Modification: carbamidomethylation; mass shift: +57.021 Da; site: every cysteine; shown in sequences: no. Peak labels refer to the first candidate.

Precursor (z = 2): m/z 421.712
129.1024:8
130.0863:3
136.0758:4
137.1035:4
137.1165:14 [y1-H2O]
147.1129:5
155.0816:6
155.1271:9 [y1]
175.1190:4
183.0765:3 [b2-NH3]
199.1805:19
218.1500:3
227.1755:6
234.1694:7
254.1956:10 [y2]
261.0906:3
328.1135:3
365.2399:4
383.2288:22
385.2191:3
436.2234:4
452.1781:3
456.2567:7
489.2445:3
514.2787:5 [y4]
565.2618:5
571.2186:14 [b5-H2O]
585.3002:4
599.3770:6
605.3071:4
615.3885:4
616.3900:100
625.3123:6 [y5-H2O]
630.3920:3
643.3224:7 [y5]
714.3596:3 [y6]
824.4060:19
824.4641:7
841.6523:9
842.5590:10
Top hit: QAEMEVK[+8.0142]
Certainty: 0.99
Mods: a heavy SILAC label on K7; Elemental formula: C28[13C]6H59N7[15N]2O13S; Calculated monoisotopic mass: 841.4095 Da; Explained intensity: 19%; Cleavages seen: 5 of 6; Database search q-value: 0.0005; Measured neutral mass: 841.409 Da

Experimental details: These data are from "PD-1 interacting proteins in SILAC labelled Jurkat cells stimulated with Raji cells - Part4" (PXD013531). The sample material stems from Homo sapiens. Recorded for this sample: strain: Jurkat T cells with heavy-labelled Raji B cells; material: PD-1-OST affinity-purified complexes from cell lysate; extract: Strep-Tactin affinity purification. enzyme=trypsin. Spectrometer: Orbitrap Fusion Lumos. Note that fragments of known charge are reported as if singly charged.